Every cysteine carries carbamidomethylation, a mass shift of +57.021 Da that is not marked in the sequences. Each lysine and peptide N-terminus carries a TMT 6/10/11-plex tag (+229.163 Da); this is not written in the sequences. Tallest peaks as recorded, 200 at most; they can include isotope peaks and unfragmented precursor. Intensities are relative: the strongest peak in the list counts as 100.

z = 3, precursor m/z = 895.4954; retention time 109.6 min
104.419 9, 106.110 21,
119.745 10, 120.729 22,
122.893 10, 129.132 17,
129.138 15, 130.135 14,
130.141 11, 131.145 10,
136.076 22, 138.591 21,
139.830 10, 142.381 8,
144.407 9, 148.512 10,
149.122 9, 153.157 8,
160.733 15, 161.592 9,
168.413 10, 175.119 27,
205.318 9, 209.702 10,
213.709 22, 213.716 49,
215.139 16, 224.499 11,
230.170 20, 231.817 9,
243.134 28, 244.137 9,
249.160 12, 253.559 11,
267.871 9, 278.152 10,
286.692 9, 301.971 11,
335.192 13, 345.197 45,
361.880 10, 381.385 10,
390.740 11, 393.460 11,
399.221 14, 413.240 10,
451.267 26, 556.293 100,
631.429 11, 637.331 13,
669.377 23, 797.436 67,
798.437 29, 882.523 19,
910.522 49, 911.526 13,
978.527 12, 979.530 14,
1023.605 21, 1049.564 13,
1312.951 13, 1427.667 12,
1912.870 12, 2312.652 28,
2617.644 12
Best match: DPNIQLLIEIEQALVEADLYR
Match confidence: 99%
Modifications: only the fixed ones; Calculated monoisotopic mass: 2683.4635 Da; Error: +0.3 ppm; Share of listed intensity explained: 56%; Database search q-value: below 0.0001; From protein: Brahma associated protein 155 kDa (mor, Q9VF03); Protein positions: 125-145; Organism: Drosophila melanogaster; Neutral mass: 2683.464 Da; Residues whose order the peaks leave open: P2-N3, I8-Q12, L14-E16, A17-D18, L19-Y20
Peaks accounted for: 129.132 [reporter ion], 129.138 [reporter ion], 130.135 [reporter ion], 130.141 [reporter ion], 131.145 [reporter ion], 136.076 [immonium Y], 175.119 [y1], 215.139 [internal IE-CO], 230.170 [cleaved tag], 243.134 [internal IE], 244.137 [internal IE iso1], 345.197 [b1], 413.240 [internal ALVE], 451.267 [y3], 556.293 [b3], 637.331 [y5], 669.377 [b4], 797.436 [b5], 798.437 [b5 iso1], 882.523 [a6], 910.522 [b6], 911.526 [b6 iso1], 978.527 [y8], 979.530 [y8 iso1], 1023.605 [b7], 1049.564 [y9]

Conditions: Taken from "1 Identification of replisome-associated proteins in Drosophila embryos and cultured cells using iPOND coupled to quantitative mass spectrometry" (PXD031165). The sample analysed here came from Drosophila melanogaster. Sample details: material: whole embryos; time: 3-5 h after egg laying (post-MZT); extract: iPOND streptavidin pull-down of EdU-labelled nascent chromatin; multiplexed conditions: EdU pulse and thymidine chase replicates. Proteins were subjected to digestion with trypsin. For these spectra the fragmentation method was HCD.